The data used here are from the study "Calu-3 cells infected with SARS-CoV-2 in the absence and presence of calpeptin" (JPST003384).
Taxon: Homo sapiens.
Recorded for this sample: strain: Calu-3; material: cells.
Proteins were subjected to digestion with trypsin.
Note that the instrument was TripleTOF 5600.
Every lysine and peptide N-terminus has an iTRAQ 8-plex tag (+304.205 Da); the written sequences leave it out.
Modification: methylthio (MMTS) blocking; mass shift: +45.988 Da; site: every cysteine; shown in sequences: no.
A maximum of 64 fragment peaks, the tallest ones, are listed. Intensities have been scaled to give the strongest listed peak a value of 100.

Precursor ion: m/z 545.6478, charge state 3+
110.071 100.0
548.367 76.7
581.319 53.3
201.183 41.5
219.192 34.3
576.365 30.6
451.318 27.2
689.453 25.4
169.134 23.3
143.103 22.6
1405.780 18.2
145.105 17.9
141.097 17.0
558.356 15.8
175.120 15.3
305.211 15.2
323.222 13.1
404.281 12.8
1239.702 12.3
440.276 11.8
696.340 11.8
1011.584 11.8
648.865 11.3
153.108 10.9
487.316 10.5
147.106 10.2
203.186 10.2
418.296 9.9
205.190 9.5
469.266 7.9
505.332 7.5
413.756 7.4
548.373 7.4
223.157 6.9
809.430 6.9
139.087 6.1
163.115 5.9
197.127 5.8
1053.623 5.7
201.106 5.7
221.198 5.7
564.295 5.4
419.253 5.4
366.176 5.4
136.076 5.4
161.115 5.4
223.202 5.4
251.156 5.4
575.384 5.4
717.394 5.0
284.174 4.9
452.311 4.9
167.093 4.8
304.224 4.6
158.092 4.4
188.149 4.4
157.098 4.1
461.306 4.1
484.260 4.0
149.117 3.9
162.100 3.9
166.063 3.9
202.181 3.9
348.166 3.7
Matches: {"VTAIHIDPATHR": "99%"}
Chemical formula: C65[13C]7H119N22[15N]O20 | Theoretical neutral mass: 1633.9207 Da | Backbone bonds with an ion: 9 of 11 | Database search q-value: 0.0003 | Observed mass: 1633.922 Da
Fragment matches:
175.12	y1+
484.26	y4+
581.32	y5+
696.34	y6+
809.43	y7+
404.28	b1+
505.33	b2+
576.37	b3+
689.45	b4+
413.76	b5++
158.09	y1-NH3+
564.30	y5-NH3+
487.32	b2-H2O+
558.36	b3-H2O+
548.37	a3+
366.18	int. HID
110.07	imm H
305.21	intact tag